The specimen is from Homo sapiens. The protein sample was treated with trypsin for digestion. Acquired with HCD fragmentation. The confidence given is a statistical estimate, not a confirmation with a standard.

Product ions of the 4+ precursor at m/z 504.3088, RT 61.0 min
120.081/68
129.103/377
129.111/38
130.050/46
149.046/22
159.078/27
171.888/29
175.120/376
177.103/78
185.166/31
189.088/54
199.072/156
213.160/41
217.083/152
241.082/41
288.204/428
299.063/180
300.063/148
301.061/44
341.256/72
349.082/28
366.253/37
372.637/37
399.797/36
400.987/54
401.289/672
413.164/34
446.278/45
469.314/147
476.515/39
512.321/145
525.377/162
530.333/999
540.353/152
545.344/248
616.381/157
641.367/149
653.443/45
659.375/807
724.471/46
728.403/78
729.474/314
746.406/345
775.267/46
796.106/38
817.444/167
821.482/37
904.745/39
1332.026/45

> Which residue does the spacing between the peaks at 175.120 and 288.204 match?
The gap is 113.084, which matches leucine or isoleucine (L/I), residue mass 113.084.

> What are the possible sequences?
GFKLVALKLVQASEELLR
Estimated probability: 99%

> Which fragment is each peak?
immonium F (120.08); internal AS (159.08); y1 (175.12); a2 (177.10); internal LV-CO (185.17); internal SE-CO (189.09); internal SE-H2O (199.07); internal LV (213.16); internal SE (217.08); y2 (288.20); internal KLV (341.26); y3 (401.29); b4 (446.28); internal KLVQ (469.31); y4-H2O (512.32); y4 (530.33); b5 (545.34); b6 (616.38); y5-H2O (641.37); y5 (659.38); y6-H2O (728.40); b7 (729.47); y6 (746.41); y7 (817.44)

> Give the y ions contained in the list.
y1, y2, y3, y4, y5, y6 and y7.

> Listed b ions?
b4, b5, b6 and b7.

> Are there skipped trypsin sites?
The number of missed sites is 2: after K3 and K8.